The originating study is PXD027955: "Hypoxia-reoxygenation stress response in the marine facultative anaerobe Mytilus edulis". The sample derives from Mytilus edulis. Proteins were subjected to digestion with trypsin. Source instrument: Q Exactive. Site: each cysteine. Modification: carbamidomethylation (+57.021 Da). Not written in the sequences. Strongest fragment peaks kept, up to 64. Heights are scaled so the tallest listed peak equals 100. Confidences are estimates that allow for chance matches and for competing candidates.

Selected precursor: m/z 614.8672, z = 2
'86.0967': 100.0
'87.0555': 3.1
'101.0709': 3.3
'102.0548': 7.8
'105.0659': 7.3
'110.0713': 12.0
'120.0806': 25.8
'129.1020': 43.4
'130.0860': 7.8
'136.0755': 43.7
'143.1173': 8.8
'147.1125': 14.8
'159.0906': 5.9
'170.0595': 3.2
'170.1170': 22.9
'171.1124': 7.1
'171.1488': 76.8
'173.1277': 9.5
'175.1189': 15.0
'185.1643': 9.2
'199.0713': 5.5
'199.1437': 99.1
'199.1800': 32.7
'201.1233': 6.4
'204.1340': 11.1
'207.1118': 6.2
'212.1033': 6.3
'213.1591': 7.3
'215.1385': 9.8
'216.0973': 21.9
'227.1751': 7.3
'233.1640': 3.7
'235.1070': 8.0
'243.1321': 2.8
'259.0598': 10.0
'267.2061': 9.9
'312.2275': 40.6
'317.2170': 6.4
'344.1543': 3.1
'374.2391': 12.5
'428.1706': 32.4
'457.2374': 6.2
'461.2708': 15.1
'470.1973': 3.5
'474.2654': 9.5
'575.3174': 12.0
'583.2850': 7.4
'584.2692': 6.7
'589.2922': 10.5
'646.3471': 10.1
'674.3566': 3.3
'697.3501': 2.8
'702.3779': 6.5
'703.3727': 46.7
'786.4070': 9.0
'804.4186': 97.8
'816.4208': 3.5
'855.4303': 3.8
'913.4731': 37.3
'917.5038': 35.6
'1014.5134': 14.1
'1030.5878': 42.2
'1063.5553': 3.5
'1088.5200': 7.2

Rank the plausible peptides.
VVLITGANSGLGK (prob. 99%)

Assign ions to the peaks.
[(147.1125, "y(1)"), (204.1340, "y(2)"), (317.2170, "y(3)"), (374.2391, "y(4)"), (461.2708, "y(5)"), (575.3174, "y(6)"), (646.3471, "y(7)"), (703.3727, "y(8)"), (804.4186, "y(9)"), (917.5038, "y(10)"), (1030.5878, "y(11)"), (199.1437, "b(2)"), (312.2275, "b(3)"), (129.1020, "y(1)-H2O"), (130.0860, "y(1)-NH3"), (786.4070, "y(9)-H2O"), (171.1488, "a(2)"), (143.1173, "int. GL-CO"), (171.1124, "int. GL"), (185.1643, "int. VL-CO"), (199.1800, "int. LI-CO"), (213.1591, "int. VL"), (215.1385, "int. IT"), (227.1751, "int. LI"), (344.1543, "int. TGAN"), (86.0967, "immonium L/I"), (87.0555, "immonium N")]

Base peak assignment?
The peak at m/z 86.0967 is assigned to immonium L/I, which represents the immonium ion of leucine or isoleucine.

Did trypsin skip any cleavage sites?
None were missed.

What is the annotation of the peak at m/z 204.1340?
The ion y(2) accounts for m/z 204.1340: the last 2 residues (GK), charge 1+.